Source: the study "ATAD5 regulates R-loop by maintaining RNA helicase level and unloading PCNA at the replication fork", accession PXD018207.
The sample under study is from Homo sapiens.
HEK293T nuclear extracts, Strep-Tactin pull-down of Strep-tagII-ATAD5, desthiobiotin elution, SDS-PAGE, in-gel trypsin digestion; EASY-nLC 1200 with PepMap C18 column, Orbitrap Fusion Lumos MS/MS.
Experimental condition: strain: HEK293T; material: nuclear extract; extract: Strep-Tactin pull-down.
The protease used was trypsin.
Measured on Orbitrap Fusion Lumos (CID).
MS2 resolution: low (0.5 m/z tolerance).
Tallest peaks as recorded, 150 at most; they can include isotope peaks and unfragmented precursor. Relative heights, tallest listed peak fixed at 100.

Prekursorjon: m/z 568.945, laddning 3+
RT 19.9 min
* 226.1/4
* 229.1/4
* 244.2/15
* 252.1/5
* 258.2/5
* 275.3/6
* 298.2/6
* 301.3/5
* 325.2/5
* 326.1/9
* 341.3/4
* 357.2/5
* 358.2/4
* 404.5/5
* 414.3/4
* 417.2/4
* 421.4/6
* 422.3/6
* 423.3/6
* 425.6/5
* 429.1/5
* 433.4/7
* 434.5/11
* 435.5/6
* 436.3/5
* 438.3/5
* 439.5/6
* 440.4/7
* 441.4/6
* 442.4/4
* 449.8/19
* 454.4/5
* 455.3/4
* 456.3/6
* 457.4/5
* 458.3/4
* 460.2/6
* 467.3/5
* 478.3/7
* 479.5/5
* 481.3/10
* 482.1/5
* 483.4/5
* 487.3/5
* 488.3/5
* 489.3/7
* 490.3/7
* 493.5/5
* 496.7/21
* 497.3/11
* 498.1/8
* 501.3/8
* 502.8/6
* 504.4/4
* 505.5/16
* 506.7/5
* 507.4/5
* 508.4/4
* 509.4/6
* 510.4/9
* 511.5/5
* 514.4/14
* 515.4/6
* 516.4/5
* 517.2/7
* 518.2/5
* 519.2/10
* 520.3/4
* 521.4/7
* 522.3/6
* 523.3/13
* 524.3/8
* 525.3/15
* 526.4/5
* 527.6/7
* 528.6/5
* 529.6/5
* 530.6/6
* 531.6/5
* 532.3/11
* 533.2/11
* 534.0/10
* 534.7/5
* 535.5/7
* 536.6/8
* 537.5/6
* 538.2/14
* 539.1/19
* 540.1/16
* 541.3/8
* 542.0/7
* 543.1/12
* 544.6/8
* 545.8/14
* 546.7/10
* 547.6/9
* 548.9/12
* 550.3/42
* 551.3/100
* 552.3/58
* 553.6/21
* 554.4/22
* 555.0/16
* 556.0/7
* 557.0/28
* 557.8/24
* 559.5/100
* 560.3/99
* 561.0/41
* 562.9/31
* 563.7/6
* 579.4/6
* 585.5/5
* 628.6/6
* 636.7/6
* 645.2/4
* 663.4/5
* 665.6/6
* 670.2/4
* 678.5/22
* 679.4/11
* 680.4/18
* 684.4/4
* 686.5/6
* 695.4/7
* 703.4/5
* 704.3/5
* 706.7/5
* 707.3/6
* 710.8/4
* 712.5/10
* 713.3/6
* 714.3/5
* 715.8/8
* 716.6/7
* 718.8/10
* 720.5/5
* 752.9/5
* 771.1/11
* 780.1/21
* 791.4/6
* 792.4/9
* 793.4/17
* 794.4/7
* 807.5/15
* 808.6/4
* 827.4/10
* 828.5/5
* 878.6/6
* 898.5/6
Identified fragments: 712.5: y6, 827.4: y7 +D, 898.5: y8 +A, 449.8: y8++, 514.4: y9++ +E, 579.4: b5, 678.5: b6 +V, 807.5: b7 +E, 878.6: b8 +A, 497.3: b9++ +D, 561.0: b10++ +K, 780.1: b14++, 562.9: precursor-H2O+++, 679.4: b6 isotope, 713.3: y6 isotope, 808.6: b7 isotope, 828.5: y7 isotope
Assignment: SLHQLVEADKC(+47.98)GTQK
P(correct): 80%
Runners-up: anything else, 20%
Measured neutral mass: 1703.813 Da